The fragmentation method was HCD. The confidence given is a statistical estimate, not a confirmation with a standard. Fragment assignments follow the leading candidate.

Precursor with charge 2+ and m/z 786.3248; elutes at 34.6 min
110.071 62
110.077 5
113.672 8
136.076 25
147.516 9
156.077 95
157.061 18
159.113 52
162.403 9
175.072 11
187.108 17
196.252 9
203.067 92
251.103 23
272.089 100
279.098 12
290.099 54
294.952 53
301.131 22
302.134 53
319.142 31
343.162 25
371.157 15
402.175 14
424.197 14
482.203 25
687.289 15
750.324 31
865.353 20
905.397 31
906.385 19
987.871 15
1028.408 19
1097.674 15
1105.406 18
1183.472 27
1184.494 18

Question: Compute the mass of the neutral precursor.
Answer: It comes to 1570.635 Da, via (m/z − 1.00728) × 2.

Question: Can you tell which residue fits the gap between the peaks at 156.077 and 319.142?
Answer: The gap comes to 163.065. The residue that fits is tyrosine (Y), residue mass 163.063.

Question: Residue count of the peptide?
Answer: 13 residues long.

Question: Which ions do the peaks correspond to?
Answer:
* 156.077 = y1 +H
* 319.142 = y2 +Y
* 482.203 = y3 +Y
* 905.397 = y7
* 1183.472 = y9 +DY
* 203.067 = b2 +SD
* 290.099 = b3 +S
* 301.131 = y2-H2O
* 272.089 = b3-H2O
* 371.157 = b4-H2O
* 175.072 = a2
* 159.113 = internal-SV-CO
* 187.108 = internal-SV
* 251.103 = internal-DY-CO
* 279.098 = internal-DY
* 302.134 = internal-DSV
* 402.175 = internal-THY
* 424.197 = internal-GQTH
* 110.071 = immonium H
* 136.076 = immonium Y

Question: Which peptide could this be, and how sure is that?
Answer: SDSVDYGQTHYYH (99%)

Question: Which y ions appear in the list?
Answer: y1, y2, y3, y7 and y9.